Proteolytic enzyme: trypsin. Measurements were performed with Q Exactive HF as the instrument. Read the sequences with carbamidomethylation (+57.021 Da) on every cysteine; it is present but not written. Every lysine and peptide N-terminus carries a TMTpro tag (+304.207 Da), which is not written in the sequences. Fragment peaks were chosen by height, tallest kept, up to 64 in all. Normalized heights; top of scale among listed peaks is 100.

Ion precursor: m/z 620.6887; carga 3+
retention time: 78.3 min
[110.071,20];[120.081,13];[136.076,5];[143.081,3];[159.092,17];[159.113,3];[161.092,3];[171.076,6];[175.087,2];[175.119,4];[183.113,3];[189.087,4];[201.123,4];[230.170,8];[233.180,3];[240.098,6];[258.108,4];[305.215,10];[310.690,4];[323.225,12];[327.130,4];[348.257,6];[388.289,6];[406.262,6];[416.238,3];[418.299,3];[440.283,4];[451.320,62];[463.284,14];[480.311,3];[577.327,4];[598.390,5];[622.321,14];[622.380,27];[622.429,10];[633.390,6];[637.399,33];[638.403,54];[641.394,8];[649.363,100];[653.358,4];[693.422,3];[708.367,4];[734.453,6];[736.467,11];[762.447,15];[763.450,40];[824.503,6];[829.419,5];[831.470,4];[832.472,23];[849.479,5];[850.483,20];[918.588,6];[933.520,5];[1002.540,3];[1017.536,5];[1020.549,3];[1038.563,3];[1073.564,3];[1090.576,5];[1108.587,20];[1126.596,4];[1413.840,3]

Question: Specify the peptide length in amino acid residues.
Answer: The peptide is 11 residues long.

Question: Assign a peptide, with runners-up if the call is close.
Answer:
1. TGWISTSSVWK: 99%

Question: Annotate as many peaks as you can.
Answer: 159.092 immonium W, 305.215 cleaved tag, 310.690 y2-NH3++, 406.262 b1, 451.320 y1, 463.284 b2, 637.399 y2, 649.363 b3, 734.453 a4, 736.467 y3, 762.447 b4, 831.470 b5-H2O, 849.479 b5

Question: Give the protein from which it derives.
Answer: Isoleucine--tRNA ligase, mitochondrial (Iars2, A0A0G2K261), residues 861 to 871.